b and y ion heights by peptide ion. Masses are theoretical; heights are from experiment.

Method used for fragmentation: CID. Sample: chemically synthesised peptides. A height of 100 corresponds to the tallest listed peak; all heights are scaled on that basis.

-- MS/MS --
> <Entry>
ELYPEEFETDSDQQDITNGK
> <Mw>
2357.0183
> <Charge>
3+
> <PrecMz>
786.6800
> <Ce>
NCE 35
ProductMz;abundance;label
243.134;1;b2
266.658;1;y5++
318.177;2;y3
324.172;1;y6++
388.201;12;y7++
406.197;3;b3
419.225;11;y4
452.230;3;y8++
503.250;1;b4
532.309;5;y5
553.260;1;y10++
632.293;2;b5
647.336;13;y6
661.297;1;y12++
725.818;2;y13++
761.335;4;b6
775.394;100;y7
863.874;1;y15++
903.453;2;y8
908.404;2;b7
928.395;1;y16++
1018.480;1;y9
1037.446;1;b8
1105.512;2;y10
1114.995;1;y19++
1138.494;1;b9
1220.539;1;y11
1253.521;1;b10
1583.638;1;b13

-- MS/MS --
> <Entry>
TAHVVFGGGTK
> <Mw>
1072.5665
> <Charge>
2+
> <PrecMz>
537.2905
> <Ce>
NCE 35
ProductMz;abundance;label
173.092;1;b2
210.116;1;y5++
248.160;2;y2
305.182;1;y3
310.151;15;b3
328.182;1;b6++
362.203;1;y4
385.203;1;b8++
409.219;11;b4
419.225;4;y5
451.248;100;y9++
464.238;1;b10++
486.767;3;y10++
508.288;7;b5
566.293;11;y6
655.356;3;b6
665.362;35;y7
712.378;1;b7
764.430;26;y8
769.399;1;b8
826.421;1;b9
901.489;3;y9
927.468;1;b10
972.526;1;y10

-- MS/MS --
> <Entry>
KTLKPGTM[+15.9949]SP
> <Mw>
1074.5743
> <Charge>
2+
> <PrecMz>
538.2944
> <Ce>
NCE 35
ProductMz;abundance;label
203.103;11;y2
230.150;7;b2
313.205;1;b6++
343.234;19;b3
350.138;7;y3
363.729;5;b7++
437.247;16;b8++
451.186;15;y4
471.329;100;b4
474.247;13;y9++
480.763;69;b9++
568.382;5;b5
605.260;85;y6
625.403;9;b6
726.451;15;b7
733.355;29;y7
846.439;43;y8
873.486;14;b8
947.487;81;y9
960.518;7;b9

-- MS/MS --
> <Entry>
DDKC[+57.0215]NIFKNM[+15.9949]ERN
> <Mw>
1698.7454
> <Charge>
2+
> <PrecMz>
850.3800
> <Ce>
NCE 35
ProductMz;abundance;label
289.162;4;y2
359.156;2;b3
404.193;1;y6++
418.204;3;y3
447.195;1;b7++
477.727;1;y7++
511.242;1;b8++
519.187;5;b4
534.269;1;y8++
565.240;3;y4
568.264;1;b9++
591.290;1;y9++
633.230;3;b5
671.306;14;y10++
679.283;18;y5
706.303;2;b11++
735.353;100;y11++
746.314;12;b6
784.353;39;b12++
792.867;61;y12++
807.378;15;y6
893.382;8;b7
954.446;29;y7
1021.477;10;b8
1067.530;6;y8
1135.520;2;b9
1181.573;9;y9
1282.555;1;b10
1341.604;5;y10
1411.598;3;b11
1469.699;1;y11
1567.699;1;b12

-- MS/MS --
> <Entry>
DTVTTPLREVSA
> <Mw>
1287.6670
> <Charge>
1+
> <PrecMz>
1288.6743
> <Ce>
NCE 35
ProductMz;abundance;label
405.198;1;y4
417.198;1;b4
518.246;1;b5
561.299;1;y5
615.298;1;b6
674.383;1;y6
728.383;1;b7
771.436;5;y7
872.484;3;y8
884.484;4;b8
973.531;2;y9
1013.526;3;b9
1072.600;2;y10
1112.595;1;b10
1173.647;100;y11
1199.627;7;b11

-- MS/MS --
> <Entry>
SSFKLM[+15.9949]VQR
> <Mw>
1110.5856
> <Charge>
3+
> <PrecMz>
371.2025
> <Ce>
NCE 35
ProductMz;abundance;label
152.092;1;y2++
175.071;11;b2
175.119;11;y1
201.627;1;y3++
275.144;1;y4++
282.163;1;b5++
303.178;1;y2
322.140;1;b3
331.686;1;y5++
355.681;3;b6++
395.734;4;y6++
402.246;3;y3
405.215;1;b7++
450.235;1;b4
469.244;100;b8++
469.268;100;y7++
512.784;8;y8++
549.281;1;y4
563.319;1;b5
662.365;1;y5
710.354;1;b6
790.460;1;y6
809.423;1;b7

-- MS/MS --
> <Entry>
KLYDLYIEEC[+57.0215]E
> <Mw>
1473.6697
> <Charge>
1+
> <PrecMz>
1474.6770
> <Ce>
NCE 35
ProductMz;abundance;label
437.134;1;y3
520.277;7;b4
566.176;1;y4
633.361;16;b5
679.260;5;y5
796.424;38;b6
842.324;7;y6
909.508;99;b7
955.408;17;y7
1038.551;80;b8
1070.435;1;y8
1167.593;100;b9
1233.498;4;y9
1327.624;74;b10
1346.582;3;y10

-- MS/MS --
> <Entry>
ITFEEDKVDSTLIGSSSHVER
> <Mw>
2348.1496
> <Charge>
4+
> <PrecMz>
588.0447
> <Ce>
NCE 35
ProductMz;abundance;label
175.119;1;y1
202.119;1;y3++
215.139;5;b2
270.648;1;y4++
304.162;1;y2
314.164;1;y5++
324.502;2;y9+++
357.680;2;y6++
362.196;1;y10+++
362.207;1;b3
395.879;1;y11+++
401.196;2;y7++
403.230;1;y3
424.890;3;y12+++
429.707;16;y8++
432.211;1;b7++
463.232;1;y13+++
481.745;2;b8++
486.249;25;y9++
491.250;2;b4
496.255;2;y14+++
539.259;5;b9++
540.289;3;y4
542.791;8;y10++
577.295;4;y16+++
582.775;1;b10++
620.293;4;b5
620.310;4;y17+++
633.298;4;b11++
636.831;4;y12++
649.650;1;b18+++
663.324;9;y18+++
682.672;1;b19+++
689.840;8;b12++
694.344;6;y13++
712.347;100;y19+++
714.353;1;y6
725.687;1;b20+++
735.320;3;b6
743.878;1;y14++
746.029;27;y20+++
746.383;27;b13++
801.385;2;y7
818.409;1;b15++
858.406;3;y8
861.925;1;b16++
863.415;3;b7
865.439;1;y16++
905.441;1;b17++
929.961;1;y17++
962.483;1;b8
971.490;1;y9
1077.510;1;b9
1088.026;1;b20++
1118.540;1;y20++
1164.542;1;b10
1265.590;1;b11
1378.674;1;b12